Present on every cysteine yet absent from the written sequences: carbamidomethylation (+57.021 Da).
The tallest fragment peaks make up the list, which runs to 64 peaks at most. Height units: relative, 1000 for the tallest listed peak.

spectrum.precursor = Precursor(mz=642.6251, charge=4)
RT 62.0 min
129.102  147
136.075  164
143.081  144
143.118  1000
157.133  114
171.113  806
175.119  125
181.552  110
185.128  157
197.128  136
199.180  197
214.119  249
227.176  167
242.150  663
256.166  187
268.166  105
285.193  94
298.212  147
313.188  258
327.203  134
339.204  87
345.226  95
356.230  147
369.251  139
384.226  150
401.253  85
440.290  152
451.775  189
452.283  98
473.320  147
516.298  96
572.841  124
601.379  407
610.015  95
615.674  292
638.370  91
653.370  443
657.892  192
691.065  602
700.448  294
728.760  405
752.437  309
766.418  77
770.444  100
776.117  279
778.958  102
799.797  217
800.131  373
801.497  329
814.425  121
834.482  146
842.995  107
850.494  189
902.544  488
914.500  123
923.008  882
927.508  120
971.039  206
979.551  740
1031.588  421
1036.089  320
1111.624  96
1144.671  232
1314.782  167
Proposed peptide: GLAAALLLCQNKGLLETTVQKVAR
How sure: 0.99
PTMs: only the fixed ones | Chemical formula: C112H199N33O33S | Theoretical neutral mass: 2566.4629 Da | Share of listed intensity explained: 89% | Backbone bonds with an ion: 19 of 23 | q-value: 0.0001 | Organism: Homo sapiens | Residues the ladder does not order: G1-L2, N11-K12, G13-L14, V22-A23
Interpreted peaks: 175.119 [y1] | 345.226 [y3] | 473.320 [y4] | 601.379 [y5] | 700.448 [y6] | 801.497 [y7] | 401.253 [y7 2+] | 902.544 [y8] | 451.775 [y8 2+] | 1031.588 [y9] | 516.298 [y9 2+] | 1144.671 [y10] | 572.841 [y10 2+] | 1314.782 [y12] | 657.892 [y12 2+] | 778.958 [y14 2+] | 842.995 [y15 2+] | 923.008 [y16 2+] | 615.674 [y16 3+] | 979.551 [y17 2+] | 653.370 [y17 3+] | 1036.089 [y18 2+] | 691.065 [y18 3+] | 728.760 [y19 3+] | 752.437 [y20 3+] | 776.117 [y21 3+] | 799.797 [y22 3+] | 171.113 [b2] | 242.150 [b3] | 313.188 [b4] | 384.226 [b5] | 770.444 [y14-NH3 2+] | 834.482 [y15-NH3 2+] | 914.500 [y16-NH3 2+] | 971.039 [y17-NH3 2+] | 143.118 [a2] | 285.193 [a4] | 356.230 [a5] | 638.370 [parent-NH3 4+] | 143.081 [int(AA)] | 157.133 [int(LA-CO)] | 185.128 [int(LA)] | 199.180 [int(LL-CO)] | 214.119 [int(AAA)] | 227.176 [int(LL)] | 256.166 [int(LAA)] | 298.212 [int(ALL)] | 327.203 [int(LAAA)] | 369.251 [int(AALL)] | 800.131 [y22 3+ M+1]

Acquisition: Sample from Homo sapiens. Recorded for this sample: strain: HAP1; material: cells; genotype: ADO knockout, transfected with JUNB-FLAG plasmid; health: chronic myelogenous leukemia derived cell line; treatment: non-targeting control siRNA; dose: 25 nM siRNA; medium: IMDM; extract: JUNB-FLAG immunoprecipitation (Flag-Trap), Arg-C digest. How were the spectra acquired? On Orbitrap Eclipse, using HCD.